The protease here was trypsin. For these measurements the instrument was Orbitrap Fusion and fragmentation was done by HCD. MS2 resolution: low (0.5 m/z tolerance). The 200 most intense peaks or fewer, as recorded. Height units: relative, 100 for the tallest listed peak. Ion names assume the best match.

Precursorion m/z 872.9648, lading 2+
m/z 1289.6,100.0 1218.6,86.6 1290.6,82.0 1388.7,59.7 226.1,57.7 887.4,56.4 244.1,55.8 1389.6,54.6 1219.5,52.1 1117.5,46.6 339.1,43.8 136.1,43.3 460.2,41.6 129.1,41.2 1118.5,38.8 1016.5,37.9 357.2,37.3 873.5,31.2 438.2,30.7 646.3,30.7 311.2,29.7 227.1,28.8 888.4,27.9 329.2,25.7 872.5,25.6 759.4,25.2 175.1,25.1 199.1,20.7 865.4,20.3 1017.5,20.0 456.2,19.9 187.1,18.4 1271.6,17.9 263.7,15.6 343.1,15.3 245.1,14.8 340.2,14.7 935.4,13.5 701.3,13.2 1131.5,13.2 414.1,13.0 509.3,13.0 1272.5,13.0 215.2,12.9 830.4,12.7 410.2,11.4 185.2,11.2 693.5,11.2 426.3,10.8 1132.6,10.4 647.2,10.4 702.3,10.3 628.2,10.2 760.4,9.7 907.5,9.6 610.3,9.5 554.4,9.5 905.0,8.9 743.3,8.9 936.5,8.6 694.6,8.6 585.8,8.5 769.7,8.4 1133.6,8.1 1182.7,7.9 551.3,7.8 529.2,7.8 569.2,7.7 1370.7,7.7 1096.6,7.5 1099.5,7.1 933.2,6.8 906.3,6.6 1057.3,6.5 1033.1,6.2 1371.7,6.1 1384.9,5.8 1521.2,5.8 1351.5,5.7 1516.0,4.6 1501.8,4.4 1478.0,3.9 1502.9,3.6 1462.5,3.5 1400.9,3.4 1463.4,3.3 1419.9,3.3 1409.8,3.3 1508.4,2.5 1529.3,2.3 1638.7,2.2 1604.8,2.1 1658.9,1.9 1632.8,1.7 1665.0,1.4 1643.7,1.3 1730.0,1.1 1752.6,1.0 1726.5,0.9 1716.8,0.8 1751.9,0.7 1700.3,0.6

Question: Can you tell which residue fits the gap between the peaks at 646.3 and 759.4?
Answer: The separation is 113.1, consistent with leucine or isoleucine (L/I) at residue mass 113.1.

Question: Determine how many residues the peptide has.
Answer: 17 residues in total.

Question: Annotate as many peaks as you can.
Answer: 175.1 = y1 +R | 460.2 = y4 +GLD | 646.3 = y5 +W | 759.4 = y6 +L | 830.4 = y7 +A | 887.4 = y8 +G | 1016.5 = y9 +E | 1117.5 = y10 +T | 1218.6 = y11 +T | 1289.6 = y12 +A | 1388.7 = y13 +V | 1501.8 = y14 +I | 244.1 = b3 +AAT | 357.2 = b4 +I | 456.2 = b5 +V | 1271.6 = y12-H2O | 1370.7 = y13-H2O | 226.1 = b3-H2O | 339.1 = b4-H2O | 438.2 = b5-H2O | 509.3 = b6-H2O | 329.2 = a4 | 610.3 = b7-H2O or y11++ | 628.2 = b7 or y5-H2O | 647.2 = y5 iso1 | 760.4 = y6 iso1 | 888.4 = y8 iso1 | 1017.5 = y9 iso1 | 1118.5 = y10 iso1 | 1219.5 = y11 iso1 | 1272.5 = y12-H2O iso1 | 1290.6 = y12 iso1 | 1389.6 = y13 iso1 | 1502.9 = y14 iso1

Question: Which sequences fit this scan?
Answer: AATIVATTEGALWGLDR
Confidence in the match: firm

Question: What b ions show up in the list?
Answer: b3, b4 and b5.